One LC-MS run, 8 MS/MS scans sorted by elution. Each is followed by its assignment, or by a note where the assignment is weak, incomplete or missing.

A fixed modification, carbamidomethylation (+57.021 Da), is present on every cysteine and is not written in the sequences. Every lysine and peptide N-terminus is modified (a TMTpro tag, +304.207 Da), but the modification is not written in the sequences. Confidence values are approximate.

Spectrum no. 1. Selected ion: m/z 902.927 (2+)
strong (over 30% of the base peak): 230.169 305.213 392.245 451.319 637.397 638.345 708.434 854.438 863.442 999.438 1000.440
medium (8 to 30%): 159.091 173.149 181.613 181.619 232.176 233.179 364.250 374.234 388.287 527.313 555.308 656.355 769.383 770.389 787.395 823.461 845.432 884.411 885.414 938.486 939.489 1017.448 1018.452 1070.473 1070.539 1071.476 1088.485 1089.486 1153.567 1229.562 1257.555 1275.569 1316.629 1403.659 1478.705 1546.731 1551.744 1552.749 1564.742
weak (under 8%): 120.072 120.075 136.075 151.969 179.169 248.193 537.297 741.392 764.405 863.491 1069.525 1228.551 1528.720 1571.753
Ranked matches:
1) SYT(+79.97)MDDAWK (0.99)
Marked peaks: 136.075 [Y immonium], 159.091 [W immonium], 305.213 [whole tag], 364.250 [a1], 392.245 [b1], 451.319 [y1], 527.313 [a2], 537.297 [b2-H2O], 555.308 [b2], 637.397 [y2], 638.345 [b3-H3PO4], 708.434 [y3], 769.383 [b4-H3PO4], 823.461 [y4], 884.411 [b5-H3PO4], 938.486 [y5], 999.438 [b6-H3PO4], 1069.525 [y6], 1070.473 [b7-H3PO4]

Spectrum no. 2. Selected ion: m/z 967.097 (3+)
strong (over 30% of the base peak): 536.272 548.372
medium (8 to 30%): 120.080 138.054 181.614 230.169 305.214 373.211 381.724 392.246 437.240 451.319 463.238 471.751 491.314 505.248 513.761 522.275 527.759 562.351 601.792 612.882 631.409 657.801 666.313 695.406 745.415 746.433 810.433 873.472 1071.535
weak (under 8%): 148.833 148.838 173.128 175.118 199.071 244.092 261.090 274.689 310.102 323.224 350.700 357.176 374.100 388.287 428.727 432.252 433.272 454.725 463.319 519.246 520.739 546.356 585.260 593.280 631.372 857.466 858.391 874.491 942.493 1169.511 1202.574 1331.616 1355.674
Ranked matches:
1) SVAS(+79.97)NQS(+79.97)EMEFSSLQDM(+15.99)PK (0.98)
Marked peaks: 120.080 [F immonium], 274.689 [y2 2+], 305.214 [whole tag], 357.176 [int LQD], 392.246 [b1], 451.319 [y1], 463.319 [a2], 491.314 [b2], 548.372 [y2], 562.351 [b3], 631.372 [b4-H3PO4], 631.409 [y3-CH4SO], 695.406 [y3], 745.415 [b5-H3PO4], 746.433 [y4-CH4SO], 810.433 [y4], 873.472 [b6-H3PO4], 874.491 [y5-CH4SO], 1169.511 [b8-H3PO4], 1355.674 [y9-NH3]

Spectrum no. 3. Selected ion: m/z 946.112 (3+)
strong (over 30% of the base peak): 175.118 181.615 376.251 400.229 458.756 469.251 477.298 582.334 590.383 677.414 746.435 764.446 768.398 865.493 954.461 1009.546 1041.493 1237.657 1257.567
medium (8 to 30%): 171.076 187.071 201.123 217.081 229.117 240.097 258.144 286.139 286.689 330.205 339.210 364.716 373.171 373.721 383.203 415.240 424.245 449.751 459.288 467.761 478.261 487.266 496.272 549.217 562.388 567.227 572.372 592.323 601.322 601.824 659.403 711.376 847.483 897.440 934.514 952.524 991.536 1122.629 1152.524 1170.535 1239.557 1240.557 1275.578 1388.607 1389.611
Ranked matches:
1) ATLSSTSGLDLMSESGEGEIS(+79.97)PQR (0.99)
Marked peaks: 175.118 [y1], 187.071 [int GE], 201.123 [int LS], 217.081 [int SE], 229.117 [int LD], 258.144 [int SGL], 286.139 [int GLD], 373.171 [int SGLD], 376.251 [b1], 383.203 [y3-NH3], 400.229 [y3], 459.288 [b2-H2O], 469.251 [y4-H3PO4], 477.298 [b2], 549.217 [y4-H2O], 562.388 [a3], 567.227 [y4], 572.372 [b3-H2O], 582.334 [y5-H3PO4], 590.383 [b3], 659.403 [b4-H2O], 677.414 [b4], 711.376 [y6-H3PO4], 746.435 [b5-H2O], 764.446 [b5], 768.398 [y7-H3PO4], 847.483 [b6-H2O], 865.493 [b6], 897.440 [y8-H3PO4], 934.514 [b7-H2O], 952.524 [b7], 954.461 [y9-H3PO4], 991.536 [b8-H2O], 1009.546 [b8], 1041.493 [y10-H3PO4], 1122.629 [b9], 1170.535 [y11-H3PO4], 1237.657 [b10], 1257.567 [y12-H3PO4], 1388.607 [y13-H3PO4], 1389.611 [y13-H3PO4 M+1]

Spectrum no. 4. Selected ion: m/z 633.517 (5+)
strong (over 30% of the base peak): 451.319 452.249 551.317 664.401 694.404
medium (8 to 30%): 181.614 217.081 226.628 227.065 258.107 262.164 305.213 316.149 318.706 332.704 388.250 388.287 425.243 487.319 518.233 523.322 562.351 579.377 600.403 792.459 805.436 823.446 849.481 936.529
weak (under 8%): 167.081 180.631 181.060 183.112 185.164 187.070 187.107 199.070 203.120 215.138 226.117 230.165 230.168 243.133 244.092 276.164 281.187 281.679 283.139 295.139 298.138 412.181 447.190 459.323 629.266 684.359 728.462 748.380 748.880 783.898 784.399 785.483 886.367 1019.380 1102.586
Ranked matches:
1) M(+15.99)VIQGPSS(+79.97)PQGEAMVTDVLEDQK (0.70)
2) M(+15.99)VIQGPS(+79.97)SPQGEAMVTDVLEDQK (0.20)
3) M(+15.99)VIQGPSSPQGEAMVT(+79.97)DVLEDQK (0.05)
The peaks do not settle the modification site.
Marked peaks for the leading candidate: 187.070 [int GE], 199.070 [int TD-H2O], 215.138 [int LE-CO], 217.081 [int TD], 226.117 [int PQ], 243.133 [int LE], 244.092 [int DQ], 258.107 [int GEA], 281.679 [y2-NH3 2+], 283.139 [int QGP], 298.138 [int VTD-H2O], 305.213 [whole tag], 316.149 [int VTD], 412.181 [int PQGE], 447.190 [int MVTD], 451.319 [y1], 452.249 [b1], 487.319 [b2-CH4SO], 523.322 [a2], 551.317 [b2], 562.351 [y2-NH3], 579.377 [y2], 600.403 [b3-CH4SO], 664.401 [b3], 694.404 [y3], 728.462 [b4-CH4SO], 785.483 [b5-CH4SO], 792.459 [b4], 805.436 [y4-H2O], 823.446 [y4], 849.481 [b5], 936.529 [y5], 1102.586 [b8-H3PO4]

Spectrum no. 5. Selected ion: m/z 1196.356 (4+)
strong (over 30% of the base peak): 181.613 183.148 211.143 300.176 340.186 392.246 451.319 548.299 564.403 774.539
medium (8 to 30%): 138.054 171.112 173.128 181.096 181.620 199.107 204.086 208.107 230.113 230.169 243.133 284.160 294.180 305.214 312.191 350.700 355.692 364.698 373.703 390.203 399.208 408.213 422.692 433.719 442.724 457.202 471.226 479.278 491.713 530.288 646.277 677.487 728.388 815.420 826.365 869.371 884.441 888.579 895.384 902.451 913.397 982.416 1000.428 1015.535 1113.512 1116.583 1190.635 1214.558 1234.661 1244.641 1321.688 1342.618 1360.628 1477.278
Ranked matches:
1) SSS(+79.97)PTSSLTQPIEMPTLSSSPTEERPTVGPGQQDNPLLK (0.90)
Marked peaks: 294.180 [int PTL-H2O], 305.214 [whole tag], 312.191 [int PTL], 340.186 [int PIE], 392.246 [b1], 451.319 [y1], 471.226 [int PIEM], 479.278 [b2], 548.299 [b3-H3PO4], 564.403 [y2], 646.277 [b3], 677.487 [y3], 774.539 [y4], 826.365 [b5-H2O], 888.579 [y5], 913.397 [b6-H2O], 1000.428 [b7-H2O], 1113.512 [b8-H2O], 1190.635 [y19 2+], 1214.558 [b9-H2O], 1342.618 [b10-H2O], 1360.628 [b10]

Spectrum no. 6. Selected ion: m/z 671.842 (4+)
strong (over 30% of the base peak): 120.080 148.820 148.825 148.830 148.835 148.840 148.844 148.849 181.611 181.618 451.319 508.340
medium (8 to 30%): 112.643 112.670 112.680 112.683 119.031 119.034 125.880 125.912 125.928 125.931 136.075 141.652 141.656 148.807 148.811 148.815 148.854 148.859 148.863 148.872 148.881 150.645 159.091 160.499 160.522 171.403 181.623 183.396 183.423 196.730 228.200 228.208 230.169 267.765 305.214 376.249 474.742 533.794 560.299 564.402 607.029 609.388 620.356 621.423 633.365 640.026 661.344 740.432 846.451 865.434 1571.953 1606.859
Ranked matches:
1) AWAS(+79.97)GQLSTDITTSEMGLK (0.55)
2) AWASGQLS(+79.97)TDITTSEMGLK (0.10)
3) AWASGQLSTDITTS(+79.97)EMGLK (0.10)
4) AWASGQLSTDIT(+79.97)TSEMGLK (0.05)
The peaks do not settle the modification site.
Marked peaks for the leading candidate: 159.091 [W immonium], 305.214 [whole tag], 376.249 [b1], 451.319 [y1], 564.402 [y2], 621.423 [y3], 633.365 [b3]

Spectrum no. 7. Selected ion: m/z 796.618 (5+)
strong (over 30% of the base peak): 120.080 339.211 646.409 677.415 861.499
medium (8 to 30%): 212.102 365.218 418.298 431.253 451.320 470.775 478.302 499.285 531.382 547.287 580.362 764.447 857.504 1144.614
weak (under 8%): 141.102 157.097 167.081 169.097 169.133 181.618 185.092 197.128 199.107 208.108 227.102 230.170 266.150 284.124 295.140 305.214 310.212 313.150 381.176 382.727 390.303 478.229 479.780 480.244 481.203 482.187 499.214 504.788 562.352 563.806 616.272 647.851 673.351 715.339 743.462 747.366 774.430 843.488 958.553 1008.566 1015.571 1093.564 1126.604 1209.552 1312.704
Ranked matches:
1) ILDPNTGEPAPVLSS(+79.97)PPPADVSTFLAFPSPEK (0.55)
2) ILDPNTGEPAPVLSSPPPADVS(+79.97)TFLAFPSPEK (0.15)
3) ILDPNTGEPAPVLS(+79.97)SPPPADVSTFLAFPSPEK (0.15)
4) ILDPNTGEPAPVLSSPPPADVST(+79.97)FLAFPSPEK (0.05)
The peaks do not settle the modification site.
Marked peaks for the leading candidate: 120.080 [F immonium], 141.102 [int PA-CO], 157.097 [int PS-CO], 167.081 [int PS-H2O], 169.097 [int PA], 169.133 [int PV-CO], 185.092 [int PS], 197.128 [int PV], 199.107 [int EP-CO], 212.102 [int PN], 227.102 [int EP], 266.150 [int PAP], 284.124 [int GEP], 295.140 [int PNT-H2O], 305.214 [whole tag], 310.212 [int PVL], 313.150 [int PNT], 339.211 [y3 2+], 365.218 [int PAPV], 381.176 [int PPAD], 382.727 [y4 2+], 390.303 [a1], 418.298 [b1], 431.253 [y5 2+], 451.320 [y1], 478.229 [int PPPAD], 478.302 [int PAPVL], 480.244 [int PPADV], 499.214 [int PNTGE], 504.788 [y6 2+], 531.382 [b2], 562.352 [y2-H2O], 580.362 [y2], 646.409 [b3], 677.415 [y3], 743.462 [b4], 764.447 [y4], 843.488 [y5-H2O], 857.504 [b5], 861.499 [y5], 958.553 [b6], 1008.566 [y6], 1015.571 [b7], 1126.604 [b8-H2O], 1144.614 [b8], 1312.704 [b10]

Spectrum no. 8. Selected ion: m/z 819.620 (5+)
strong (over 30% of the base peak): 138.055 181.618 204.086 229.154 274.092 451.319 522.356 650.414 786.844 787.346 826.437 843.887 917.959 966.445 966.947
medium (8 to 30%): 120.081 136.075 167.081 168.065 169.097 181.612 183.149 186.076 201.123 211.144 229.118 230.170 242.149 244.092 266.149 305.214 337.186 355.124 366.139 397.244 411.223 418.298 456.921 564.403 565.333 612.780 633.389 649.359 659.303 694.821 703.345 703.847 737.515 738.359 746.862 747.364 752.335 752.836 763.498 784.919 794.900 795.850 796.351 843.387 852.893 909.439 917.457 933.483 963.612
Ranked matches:
1) DRLSDS(+79.97)TTGADSLLDISSEADQQDLLSLLQAK (0.30)
2) DRLSDST(+79.97)TGADSLLDISSEADQQDLLSLLQAK (0.20)
3) DRLS(+79.97)DSTTGADSLLDISSEADQQDLLSLLQAK (0.20)
4) DRLSDSTT(+79.97)GADSLLDISSEADQQDLLSLLQAK (0.20)
The peaks do not settle the modification site.
Marked peaks for the leading candidate: 244.092 [int GAD], 305.214 [whole tag], 451.319 [y1], 522.356 [y2], 633.389 [y3-NH3], 650.414 [y3], 659.303 [b9 2+], 694.821 [b10 2+], 703.345 [b11-H3PO4 2+], 703.847 [b11-H3PO4 2+ M+1], 746.862 [b12-H3PO4 2+], 747.364 [b12-H3PO4 2+ M+1], 752.335 [b11 2+], 752.836 [b11 2+ M+1], 763.498 [y4], 786.844 [b12-H2O 2+], 787.346 [b12-H2O 2+ M+1], 795.850 [b12 2+], 796.351 [b12 2+ M+1], 843.387 [b13-H2O 2+], 843.887 [b13-NH3 2+], 917.457 [b15-H3PO4 2+], 917.959 [b15-H3PO4 2+ M+1], 963.612 [y6], 966.445 [b15 2+], 966.947 [b15 2+ M+1]

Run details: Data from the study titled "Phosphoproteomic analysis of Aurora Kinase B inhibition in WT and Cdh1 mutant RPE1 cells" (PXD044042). Organism(s): Homo sapiens. The study asks how inhibition of Aurora kinase B with barasertib changes protein phosphorylation in wild-type and Cdh1 mutant RPE1 cells. Conditions were multiplexed with TMT16 labelling, and phosphopeptides were enriched and analysed; both runs hold the pooled labelled mix. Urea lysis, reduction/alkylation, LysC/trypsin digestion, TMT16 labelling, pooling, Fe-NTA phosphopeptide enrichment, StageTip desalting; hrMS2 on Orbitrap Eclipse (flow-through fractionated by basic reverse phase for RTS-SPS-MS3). Experimental condition: strain: RPE1; material: cells; tmt mix: wild type and Cdh1 mutant, barasertib and untreated. Digestion protease: trypsin. The spectra come from Orbitrap Eclipse, and fragmentation was by HCD.